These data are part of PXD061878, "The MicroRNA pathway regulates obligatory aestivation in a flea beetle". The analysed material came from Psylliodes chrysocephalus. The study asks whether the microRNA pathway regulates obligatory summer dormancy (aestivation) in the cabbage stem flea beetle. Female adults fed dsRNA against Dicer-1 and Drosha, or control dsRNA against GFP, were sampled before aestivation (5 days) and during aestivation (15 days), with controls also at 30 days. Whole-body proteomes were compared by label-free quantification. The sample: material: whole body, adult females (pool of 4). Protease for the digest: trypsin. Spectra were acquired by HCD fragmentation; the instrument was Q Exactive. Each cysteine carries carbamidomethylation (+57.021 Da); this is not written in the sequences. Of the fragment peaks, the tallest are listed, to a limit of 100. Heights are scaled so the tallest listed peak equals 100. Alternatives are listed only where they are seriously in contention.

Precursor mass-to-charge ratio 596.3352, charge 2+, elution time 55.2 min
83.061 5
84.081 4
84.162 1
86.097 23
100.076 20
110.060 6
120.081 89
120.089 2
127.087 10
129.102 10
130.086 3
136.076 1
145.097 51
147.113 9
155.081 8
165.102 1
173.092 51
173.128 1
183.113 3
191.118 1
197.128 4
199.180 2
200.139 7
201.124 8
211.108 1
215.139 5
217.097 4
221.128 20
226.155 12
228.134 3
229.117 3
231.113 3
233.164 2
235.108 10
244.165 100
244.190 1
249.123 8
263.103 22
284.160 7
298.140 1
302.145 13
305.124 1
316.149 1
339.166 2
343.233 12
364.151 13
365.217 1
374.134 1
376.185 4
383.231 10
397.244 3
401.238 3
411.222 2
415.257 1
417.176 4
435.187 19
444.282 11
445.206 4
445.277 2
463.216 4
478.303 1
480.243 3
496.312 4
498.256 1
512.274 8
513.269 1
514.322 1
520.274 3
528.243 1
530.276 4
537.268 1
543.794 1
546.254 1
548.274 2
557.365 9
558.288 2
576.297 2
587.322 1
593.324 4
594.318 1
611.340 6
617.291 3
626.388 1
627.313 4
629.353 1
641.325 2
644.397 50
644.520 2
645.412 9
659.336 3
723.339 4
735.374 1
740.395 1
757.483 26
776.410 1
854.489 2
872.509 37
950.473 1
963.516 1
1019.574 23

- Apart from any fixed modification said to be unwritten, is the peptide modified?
  No modifications to list.

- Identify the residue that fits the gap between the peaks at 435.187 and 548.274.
  The separation is 113.087, consistent with leucine or isoleucine (L/I) at residue mass 113.084.

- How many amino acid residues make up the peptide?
  11 residues long.

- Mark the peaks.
    147.113 y1
  244.165 y2
  343.233 y3
  444.282 y4
  557.365 y5
  644.397 y6
  757.483 y7
  872.509 y8
  1019.574 y9
  173.092 b2
  435.187 b4
  548.274 b5
  129.102 y1-H2O
  130.086 y1-NH3
  226.155 y2-H2O
  626.388 y6-H2O
  155.081 b2-H2O
  417.176 b4-H2O
  617.291 b6-H2O
  145.097 a2
  520.274 a5
  173.128 int(IS-CO)
  183.113 int(IS-H2O)
  197.128 int(VP)
  201.124 int(IS)
  215.139 int(LT)
  221.128 int(TF-CO)
  229.117 int(DI)
  231.113 int(TF-H2O)
  235.108 int(FD-CO)
  249.123 int(TF)
  263.103 int(FD)
  298.140 int(DIS-H2O)
  316.149 int(DIS)
  364.151 int(TFD)
  376.185 int(FDI)
  401.238 int(SLTV)
  415.257 int(ISLT)
  463.216 int(FDIS)
  84.081 imm. K-NH3
  86.097 imm. L/I
  120.081 imm. F

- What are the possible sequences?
  ATFDISLTVPK
Match probability: 0.99

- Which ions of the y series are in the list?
  y1, y2, y3, y4, y5, y6, y7, y8 and y9.

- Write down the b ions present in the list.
  b2, b4 and b5.

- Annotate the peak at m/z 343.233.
  Identity of m/z 343.233: y3 - the last 3 residues (VPK), charge 1+.

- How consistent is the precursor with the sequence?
  +1.0 ppm, based on a calculated m/z of 596.3346.